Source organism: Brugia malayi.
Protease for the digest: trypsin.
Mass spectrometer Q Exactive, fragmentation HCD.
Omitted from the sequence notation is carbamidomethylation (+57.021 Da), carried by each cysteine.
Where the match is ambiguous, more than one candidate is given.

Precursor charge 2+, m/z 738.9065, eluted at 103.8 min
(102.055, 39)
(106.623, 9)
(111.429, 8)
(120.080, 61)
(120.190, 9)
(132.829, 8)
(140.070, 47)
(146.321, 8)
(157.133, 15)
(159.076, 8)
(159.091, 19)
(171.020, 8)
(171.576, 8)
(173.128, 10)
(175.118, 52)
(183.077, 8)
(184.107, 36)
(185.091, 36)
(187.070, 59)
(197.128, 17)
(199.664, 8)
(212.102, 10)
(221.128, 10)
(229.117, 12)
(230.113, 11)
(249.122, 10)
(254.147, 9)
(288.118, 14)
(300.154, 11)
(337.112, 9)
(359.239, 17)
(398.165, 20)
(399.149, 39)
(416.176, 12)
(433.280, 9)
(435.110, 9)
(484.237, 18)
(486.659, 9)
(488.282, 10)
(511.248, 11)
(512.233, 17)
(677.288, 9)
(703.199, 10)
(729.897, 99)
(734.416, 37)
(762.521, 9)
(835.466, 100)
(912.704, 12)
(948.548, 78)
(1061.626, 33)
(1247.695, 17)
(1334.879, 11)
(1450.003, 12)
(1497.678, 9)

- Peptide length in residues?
  13 residues long.

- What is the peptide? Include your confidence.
  QTGEILTFVEAIR
Reliability: firm

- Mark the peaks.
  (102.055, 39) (Imm-E)
(106.623, 9) (unknown)
(111.429, 8) (unknown)
(120.080, 61) (Imm-F)
(120.190, 9) (unknown)
(132.829, 8) (unknown)
(140.070, 47) (unknown)
(146.321, 8) (unknown)
(157.133, 15) (unknown)
(159.076, 8) (TG internal)
(159.091, 19) (unknown)
(171.020, 8) (unknown)
(171.576, 8) (unknown)
(173.128, 10) (unknown)
(175.118, 52) (y(1))
(183.077, 8) (unknown)
(184.107, 36) (unknown)
(185.091, 36) (unknown)
(187.070, 59) (GE internal)
(197.128, 17) (unknown)
(199.664, 8) (unknown)
(212.102, 10) (b(2)-H2O)
(221.128, 10) (TF-CO internal)
(229.117, 12) (VE internal)
(230.113, 11) (b(2))
(249.122, 10) (TF internal)
(254.147, 9) (unknown)
(288.118, 14) (TGE internal)
(300.154, 11) (GEI internal)
(337.112, 9) (unknown)
(359.239, 17) (y(3))
(398.165, 20) (b(4)-H2O)
(399.149, 39) (b(4)-NH3)
(416.176, 12) (b(4))
(433.280, 9) (unknown)
(435.110, 9) (unknown)
(484.237, 18) (unknown)
(486.659, 9) (unknown)
(488.282, 10) (y(4))
(511.248, 11) (b(5)-H2O)
(512.233, 17) (b(5)-NH3)
(677.288, 9) (unknown)
(703.199, 10) (unknown)
(729.897, 99) (prec-H2O 2+)
(734.416, 37) (y(6))
(762.521, 9) (unknown)
(835.466, 100) (y(7))
(912.704, 12) (unknown)
(948.548, 78) (y(8))
(1061.626, 33) (y(9))
(1247.695, 17) (y(11))
(1334.879, 11) (unknown)
(1450.003, 12) (unknown)
(1497.678, 9) (unknown)

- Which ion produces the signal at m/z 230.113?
  The m/z 230.113 peak is b(2), meaning the first 2 residues (QT), charge 1+.

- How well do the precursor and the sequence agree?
  Calculated m/z 738.9065 implies an error of 0.0 ppm.

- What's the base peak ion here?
  m/z 835.466 is due to y(7), that is, the last 7 residues (TFVEAIR), charge 1+.